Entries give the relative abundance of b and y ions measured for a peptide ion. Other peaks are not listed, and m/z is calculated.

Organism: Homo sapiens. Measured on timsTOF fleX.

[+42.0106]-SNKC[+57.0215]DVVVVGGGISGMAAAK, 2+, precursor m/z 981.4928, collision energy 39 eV
805.424  42.4 y9
845.382  39.4 b7
862.445  100.0 y10
919.467  13.6 y11
1018.535  18.2 y12
1043.519  89.4 b9
1117.603  13.6 y13

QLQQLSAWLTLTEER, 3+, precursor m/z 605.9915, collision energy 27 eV
534.252  89.1 y4
748.384  78.2 y6
769.420  100.0 b7
861.468  80.0 y7

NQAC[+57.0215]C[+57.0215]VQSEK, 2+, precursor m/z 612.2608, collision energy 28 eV
243.109  66.2 b2
314.146  42.7 b3
363.187  100.0 y3
474.177  39.7 b4
491.246  41.9 y4
590.314  33.1 y5
634.207  24.3 b5
733.276  46.3 b6
750.345  79.4 y6
861.334  27.9 b7
910.376  44.1 y7
981.413  79.4 y8